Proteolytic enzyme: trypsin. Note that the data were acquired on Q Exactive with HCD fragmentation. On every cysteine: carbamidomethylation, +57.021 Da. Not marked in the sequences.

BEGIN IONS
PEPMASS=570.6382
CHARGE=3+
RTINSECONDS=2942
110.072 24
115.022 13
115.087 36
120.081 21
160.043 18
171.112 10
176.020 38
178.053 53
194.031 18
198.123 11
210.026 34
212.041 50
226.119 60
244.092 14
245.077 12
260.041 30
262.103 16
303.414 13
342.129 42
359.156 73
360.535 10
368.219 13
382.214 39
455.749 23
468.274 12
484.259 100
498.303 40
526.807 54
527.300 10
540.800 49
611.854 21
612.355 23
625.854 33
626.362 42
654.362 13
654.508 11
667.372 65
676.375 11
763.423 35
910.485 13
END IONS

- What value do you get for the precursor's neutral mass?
  1708.893 Da; that is (m/z − 1.00728) times 3.

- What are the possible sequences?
  RLLDQHFGLGLTPQD, 99%

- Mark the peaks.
  262.10 y2 +QD; 359.16 y3 +P; 498.30 b4; 626.36 b5 +Q; 763.42 b6 +H; 382.21 b6^2; 910.49 b7 +F; 455.75 b7^2; 484.26 b8^2 +G; 540.80 b9^2 +L; 625.85 b11^2 +GL; 676.38 b12^2 +T; 244.09 y2-18; 245.08 y2-17; 342.13 y3-17; 667.37 b12-18^2; 171.11 internal GL; 198.12 internal PQ-28; 226.12 internal PQ; 110.07 immonium H; 120.08 immonium F

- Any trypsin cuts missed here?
  The enzyme failed to cut after R1, giving a count of 1.

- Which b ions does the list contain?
  b4, b5, b6, b7, b8, b9, b11 and b12.

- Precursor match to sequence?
  The calculated m/z is 570.6372, so the error is +1.8 ppm.

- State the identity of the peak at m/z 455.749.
  The ion b7^2 accounts for m/z 455.749: the first 7 residues (RLLDQHF), charge 2+.